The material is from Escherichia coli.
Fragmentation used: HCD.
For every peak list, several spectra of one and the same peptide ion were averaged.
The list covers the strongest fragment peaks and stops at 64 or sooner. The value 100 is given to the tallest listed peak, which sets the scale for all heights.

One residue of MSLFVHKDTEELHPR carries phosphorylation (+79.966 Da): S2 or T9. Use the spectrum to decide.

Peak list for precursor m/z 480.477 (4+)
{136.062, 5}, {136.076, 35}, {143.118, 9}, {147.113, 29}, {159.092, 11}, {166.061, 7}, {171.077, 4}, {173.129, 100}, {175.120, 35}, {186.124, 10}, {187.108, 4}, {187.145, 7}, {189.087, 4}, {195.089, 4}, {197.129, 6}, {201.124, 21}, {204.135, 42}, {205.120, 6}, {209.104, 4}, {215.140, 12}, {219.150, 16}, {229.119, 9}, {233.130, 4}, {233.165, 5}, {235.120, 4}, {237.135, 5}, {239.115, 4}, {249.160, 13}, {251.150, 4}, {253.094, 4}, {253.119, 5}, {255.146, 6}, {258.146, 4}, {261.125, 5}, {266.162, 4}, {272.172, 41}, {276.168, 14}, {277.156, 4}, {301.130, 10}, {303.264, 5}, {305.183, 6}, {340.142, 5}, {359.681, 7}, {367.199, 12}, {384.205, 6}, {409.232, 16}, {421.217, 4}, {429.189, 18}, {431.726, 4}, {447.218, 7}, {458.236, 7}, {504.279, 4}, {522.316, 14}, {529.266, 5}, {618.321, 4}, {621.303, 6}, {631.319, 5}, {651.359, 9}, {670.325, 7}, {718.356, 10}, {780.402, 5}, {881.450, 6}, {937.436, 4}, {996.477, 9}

The modification is located at S2, i.e. MS[Phospho]LFVHKDTEELHPR. Take y10++ at 631.319, y7 at 881.450 and y8 at 996.477: this evidence fits S2 and not T9.

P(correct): 99%
Assignments:
y1: 175.120
y3++: 205.120
y2-NH3: 255.146
y2: 272.172
internal FVH: 384.205
y3: 409.232
y10+++: 421.217
y4: 522.316
y10++: 631.319
y5: 651.359
y6: 780.402
y7: 881.450
y8: 996.477